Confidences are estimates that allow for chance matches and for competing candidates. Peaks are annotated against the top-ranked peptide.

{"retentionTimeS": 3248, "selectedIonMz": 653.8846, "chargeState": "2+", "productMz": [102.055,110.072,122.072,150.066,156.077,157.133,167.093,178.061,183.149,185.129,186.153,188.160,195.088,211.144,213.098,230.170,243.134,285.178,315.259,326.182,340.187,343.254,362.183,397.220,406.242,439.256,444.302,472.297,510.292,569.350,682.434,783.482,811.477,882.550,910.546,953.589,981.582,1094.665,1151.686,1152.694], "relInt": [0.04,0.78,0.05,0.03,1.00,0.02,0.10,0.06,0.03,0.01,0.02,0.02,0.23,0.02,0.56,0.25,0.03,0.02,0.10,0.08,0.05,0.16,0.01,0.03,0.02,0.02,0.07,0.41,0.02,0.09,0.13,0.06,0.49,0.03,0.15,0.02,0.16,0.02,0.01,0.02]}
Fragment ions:
mz,ion
156.077,y1
213.098,y2
326.182,y3
397.220,y4
343.254,b1
472.297,b2
569.350,b3
682.434,b4
811.477,b5
910.546,b6
981.582,b7
1094.665,b8
1151.686,b9
195.088,y2-18
315.259,a1
444.302,a2
783.482,a5
882.550,a6
953.589,a7
157.133,AL-28 internal
183.149,PL-28 internal
185.129,AL internal
211.144,PL internal
243.134,LE internal
340.187,EPL internal
439.256,PLEV internal
510.292,PLEVA internal
102.055,Imm-E
110.072,Imm-H
230.170,intact tag
1152.694,b9 M+1
Top candidate: [TMT6plex]-IEPLEVALGH
How sure: 99%
Chemical formula: C57[13C]4H100N13[15N]O17
Calculated monoisotopic mass: 1305.7495 Da
Cleavages seen: 9 of 9
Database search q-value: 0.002
Protein match: Titin (Ttn, A2ASS6)
Taxon: Mus musculus
Neutral mass: 1305.755 Da
Specificity: one end was not made by the enzyme

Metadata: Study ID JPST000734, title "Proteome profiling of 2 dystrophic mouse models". The sample under study is from Mus musculus. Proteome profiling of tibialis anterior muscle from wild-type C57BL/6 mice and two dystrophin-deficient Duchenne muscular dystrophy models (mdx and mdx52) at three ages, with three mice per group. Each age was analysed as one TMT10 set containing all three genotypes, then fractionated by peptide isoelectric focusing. Conditions of this sample: strain: C57BL/6 background; material: tibialis anterior muscle; health: mixed: healthy and Duchenne muscular dystrophy models; time: 80 weeks of age; multiplexed genotypes: wild type, mdx, mdx52 (3 mice each); fraction: IEF fraction 47. Proteins were proteolysed with trypsin. Peptides were fragmented with HCD and the spectra were recorded on Q Exactive.